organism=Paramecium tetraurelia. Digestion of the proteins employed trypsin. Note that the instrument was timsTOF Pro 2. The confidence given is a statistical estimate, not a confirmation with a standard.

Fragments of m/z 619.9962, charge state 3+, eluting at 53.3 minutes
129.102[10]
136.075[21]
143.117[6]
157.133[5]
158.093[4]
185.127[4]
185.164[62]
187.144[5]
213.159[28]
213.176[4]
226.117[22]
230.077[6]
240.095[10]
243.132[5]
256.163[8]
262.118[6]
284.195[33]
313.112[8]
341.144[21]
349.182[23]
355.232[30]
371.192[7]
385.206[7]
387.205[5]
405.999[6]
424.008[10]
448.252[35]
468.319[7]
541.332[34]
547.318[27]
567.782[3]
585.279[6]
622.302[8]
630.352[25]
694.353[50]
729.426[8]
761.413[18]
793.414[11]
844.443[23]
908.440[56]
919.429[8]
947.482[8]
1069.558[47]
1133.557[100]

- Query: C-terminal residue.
  It is arginine (R).

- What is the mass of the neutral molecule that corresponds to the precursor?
  1856.967 Da, where the mass equals 3 times (m/z − 1.00728).

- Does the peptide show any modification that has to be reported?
  Yes, this peptide carries oxidation on M12.

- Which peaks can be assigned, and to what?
  349.18 y3 +SSR
448.25 y4 +V
547.32 y5 +V
694.35 y6 +M[+15.9949]
793.41 y7 +V
908.44 y8 +D
1133.56 y10 +PQ
213.16 b2 +VI
284.20 b3 +A
355.23 b4 +A
468.32 b5 +I
158.09 y1-NH3
630.35 y6-CH4SO
729.43 y7-CH4SO
844.44 y8-CH4SO
1069.56 y10-CH4SO
622.30 y11-H2O²⁺
185.16 a2
157.13 int. IA-CO
185.13 int. IA
226.12 int. QP
243.13 int. IE
256.16 int. IAA
341.14 int. PQD
371.19 int. IEQ
385.21 int. AAIE

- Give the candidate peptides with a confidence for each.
  VIAAIEQPQDVM[+15.9949]VVSSR
Estimated confidence: confident
Lower-ranked matches: none

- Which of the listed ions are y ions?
  y3, y4, y5, y6, y7, y8 and y10.

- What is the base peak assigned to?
  The ion y10 gives the peak at m/z 1133.557; it corresponds to the last 10 residues (PQDVMVVSSR), charge 1+.

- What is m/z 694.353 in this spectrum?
  For m/z 694.353, the assignment is y6: the last 6 residues (MVVSSR), charge 1+.